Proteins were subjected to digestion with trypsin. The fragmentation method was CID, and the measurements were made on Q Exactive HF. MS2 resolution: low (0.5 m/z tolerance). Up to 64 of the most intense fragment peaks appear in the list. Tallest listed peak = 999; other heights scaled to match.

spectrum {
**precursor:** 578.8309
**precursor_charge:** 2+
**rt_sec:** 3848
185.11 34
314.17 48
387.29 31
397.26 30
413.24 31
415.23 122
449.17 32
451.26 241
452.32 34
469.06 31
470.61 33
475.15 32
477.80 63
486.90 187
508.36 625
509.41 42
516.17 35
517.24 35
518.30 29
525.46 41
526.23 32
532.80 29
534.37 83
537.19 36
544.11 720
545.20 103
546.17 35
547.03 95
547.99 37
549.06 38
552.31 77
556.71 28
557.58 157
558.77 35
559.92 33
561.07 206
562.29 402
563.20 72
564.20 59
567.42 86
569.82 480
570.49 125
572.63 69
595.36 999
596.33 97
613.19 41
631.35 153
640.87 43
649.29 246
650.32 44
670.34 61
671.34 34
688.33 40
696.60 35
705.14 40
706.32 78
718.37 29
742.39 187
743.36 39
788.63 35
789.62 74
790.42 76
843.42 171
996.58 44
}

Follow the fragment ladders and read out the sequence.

Converting the precursor at m/z 578.8309 (2+) to neutral mass gives 1155.647 Da.

y ladder from the C-terminus, baseline water + proton = 19.018:
y1 451.26: +432.24 = K(+304.21)
y2 508.36: +57.10 = G
y3 595.36: +87.00 = S
y4 742.39: +147.03 = F
y5 843.42: +101.03 = T
From the last y ion to the whole peptide (MH+): 313.23 = an unassigned stretch

Beginning at a proton (1.007), read the b ions from the N-terminus:
b2 185.11: +184.10 = possibly A + L/I, or P + S (order not shown)
b3 314.17: +129.06 = E
b4 415.23: +101.06 = T
b5 562.29: +147.06 = F
b6 649.29: +87.00 = S
b7 706.32: +57.03 = G
MH+ less water exceeds the last b ion by 432.32, corresponding to K(+304.21)

Reading, N- to C-terminus: <184.10>ETFSGK(+304.21) (unresolved stretches are given as masses).

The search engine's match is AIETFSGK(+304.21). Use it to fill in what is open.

The gap of 184.10 is AI, calculated 184.121.
The peptide's calculated mass is 1155.646 Da.

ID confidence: 99%
Peak assignments:
| m/z | ion |
|---|---|
| 451.26 | y(1) |
| 508.36 | y(2) |
| 595.36 | y(3) |
| 742.39 | y(4) |
| 843.42 | y(5) |
| 486.90 | y(6)^2 |
| 185.11 | b(2) |
| 314.17 | b(3) |
| 415.23 | b(4) |
| 562.29 | b(5) |
| 649.29 | b(6) |
| 706.32 | b(7) |
| 397.26 | b(4)-H2O |
| 631.35 | b(6)-H2O |
| 688.33 | b(7)-H2O |
| 534.37 | y(7)-H2O^2 or a(5) |
| 569.82 | precursor-H2O^2 |
| 452.32 | y(1) 13C |
| 509.41 | y(2) 13C |
| 563.20 | b(5) 13C |
| 596.33 | y(3) 13C |
| 650.32 | b(6) 13C |
| 743.36 | y(4) 13C |